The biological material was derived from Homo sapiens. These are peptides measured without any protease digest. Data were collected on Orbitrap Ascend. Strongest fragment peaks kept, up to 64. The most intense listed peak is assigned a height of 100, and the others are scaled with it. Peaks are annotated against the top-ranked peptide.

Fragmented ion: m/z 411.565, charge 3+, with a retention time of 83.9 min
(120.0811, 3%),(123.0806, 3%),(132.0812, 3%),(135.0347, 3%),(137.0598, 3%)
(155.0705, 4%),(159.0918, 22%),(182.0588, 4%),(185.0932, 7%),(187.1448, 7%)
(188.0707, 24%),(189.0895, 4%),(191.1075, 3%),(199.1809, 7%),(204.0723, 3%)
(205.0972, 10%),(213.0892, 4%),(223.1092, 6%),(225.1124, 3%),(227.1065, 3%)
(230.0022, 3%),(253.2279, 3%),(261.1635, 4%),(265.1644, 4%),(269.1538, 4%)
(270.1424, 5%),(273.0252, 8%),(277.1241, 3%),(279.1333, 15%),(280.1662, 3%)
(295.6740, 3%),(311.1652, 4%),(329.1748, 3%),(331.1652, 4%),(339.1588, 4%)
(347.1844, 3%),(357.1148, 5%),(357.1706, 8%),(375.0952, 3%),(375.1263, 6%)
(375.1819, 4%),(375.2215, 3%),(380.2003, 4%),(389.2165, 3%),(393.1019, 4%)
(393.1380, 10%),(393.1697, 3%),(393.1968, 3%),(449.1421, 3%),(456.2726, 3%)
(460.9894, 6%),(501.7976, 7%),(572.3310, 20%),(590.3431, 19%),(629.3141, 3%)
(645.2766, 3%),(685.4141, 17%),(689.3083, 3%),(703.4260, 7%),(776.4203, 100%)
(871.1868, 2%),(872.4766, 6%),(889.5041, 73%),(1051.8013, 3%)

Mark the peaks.
W immonium: 159.0918
y1: 205.0972
b2-H2O: 213.0892
y4 2+: 295.6740
y5-NH3 2+: 380.2003
int IWR: 456.2726
y7 2+: 501.7976
y4-H2O: 572.3310
y4: 590.3431
y5: 776.4203
y6-NH3: 872.4766
y6: 889.5041

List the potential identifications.
- ETIIWRTKW: 99%

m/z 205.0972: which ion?
The peak at m/z 205.0972 comes from y1, that is, the last residue (W), charge 1+.